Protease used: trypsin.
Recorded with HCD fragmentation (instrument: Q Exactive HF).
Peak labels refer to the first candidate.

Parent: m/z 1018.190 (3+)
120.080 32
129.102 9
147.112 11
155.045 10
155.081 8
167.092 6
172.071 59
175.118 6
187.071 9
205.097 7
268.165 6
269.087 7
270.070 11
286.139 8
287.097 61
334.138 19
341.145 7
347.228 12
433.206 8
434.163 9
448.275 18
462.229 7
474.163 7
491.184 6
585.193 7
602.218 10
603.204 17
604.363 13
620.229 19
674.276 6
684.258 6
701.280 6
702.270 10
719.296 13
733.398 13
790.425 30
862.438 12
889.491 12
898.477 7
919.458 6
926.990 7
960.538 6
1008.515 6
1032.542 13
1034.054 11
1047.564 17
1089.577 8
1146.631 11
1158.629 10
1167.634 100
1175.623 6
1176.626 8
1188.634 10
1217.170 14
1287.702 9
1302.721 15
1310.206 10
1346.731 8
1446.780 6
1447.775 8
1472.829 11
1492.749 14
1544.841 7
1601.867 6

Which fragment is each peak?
{"immonium F": 120.080, "y1-H2O": 129.102, "y1": 147.112, "b2-NH3": 155.045, "int(PG)": 155.081, "b2": 172.071, "int(GE)": 187.071, "int(FG)": 205.097, "int(PGI)": 268.165, "b3-H2O": 269.087, "b3-NH3": 270.070, "int(GEV)": 286.139, "b3": 287.097, "int(FGE)": 334.138, "y3": 347.228, "int(FGEV)": 433.206, "b4": 434.163, "y4": 448.275, "b5-NH3": 474.163, "b5": 491.184, "b6-H2O": 602.218, "b6-NH3": 603.204, "y6": 604.363, "b6": 620.229, "b7-H2O": 701.280, "b7-NH3": 702.270, "b7": 719.296, "y8": 790.425, "y9": 889.491, "y18^2": 898.477, "y19^2": 926.990, "y10": 960.538, "y21^2": 1034.054, "y11": 1047.564, "y12": 1146.631, "y24-H2O^2": 1158.629, "y24^2": 1167.634, "y25^2": 1217.170, "y14": 1302.721, "y27^2": 1310.206, "y16": 1472.829, "y17": 1601.867}

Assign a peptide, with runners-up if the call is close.
NGDFGEVPGITLGH(cam)EGIGVVSAVGEGVTSLK
Posterior probability: 85%

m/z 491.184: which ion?
The ion b5 gives the peak at m/z 491.184; it corresponds to the first 5 residues (NGDFG), charge 1+.